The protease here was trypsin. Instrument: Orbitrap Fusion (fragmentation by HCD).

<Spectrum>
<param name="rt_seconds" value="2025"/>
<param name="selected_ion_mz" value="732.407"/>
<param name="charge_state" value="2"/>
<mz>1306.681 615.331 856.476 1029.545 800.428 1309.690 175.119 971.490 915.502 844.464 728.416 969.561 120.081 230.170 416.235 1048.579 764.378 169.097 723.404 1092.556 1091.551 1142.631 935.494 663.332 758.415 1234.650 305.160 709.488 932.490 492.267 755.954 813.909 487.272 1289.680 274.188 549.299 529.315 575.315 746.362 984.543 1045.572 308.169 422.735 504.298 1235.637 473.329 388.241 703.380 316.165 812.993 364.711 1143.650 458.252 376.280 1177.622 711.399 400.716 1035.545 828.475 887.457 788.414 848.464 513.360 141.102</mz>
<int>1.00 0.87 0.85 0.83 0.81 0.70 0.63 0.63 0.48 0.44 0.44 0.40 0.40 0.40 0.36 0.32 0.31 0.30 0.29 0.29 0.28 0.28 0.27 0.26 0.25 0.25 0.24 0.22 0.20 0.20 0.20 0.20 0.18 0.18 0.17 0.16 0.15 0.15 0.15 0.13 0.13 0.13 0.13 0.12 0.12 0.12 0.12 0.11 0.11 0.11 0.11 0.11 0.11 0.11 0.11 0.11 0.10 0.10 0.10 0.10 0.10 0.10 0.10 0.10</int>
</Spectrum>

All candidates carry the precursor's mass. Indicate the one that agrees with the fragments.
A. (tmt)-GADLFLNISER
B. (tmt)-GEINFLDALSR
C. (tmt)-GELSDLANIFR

Candidate C.

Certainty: 99%
Fragment annotation: 175.119 y1, 848.464 y7, 935.494 y8, 1048.579 y9, 1177.622 y10, 416.235 b2, 529.315 b3, 844.464 b6, 915.502 b7, 1029.545 b8, 1142.631 b9, 1289.680 b10, 305.160 y2-NH3, 388.241 a2, 723.404 p-H2O++, 120.081 imm. F, 230.170 cleaved tag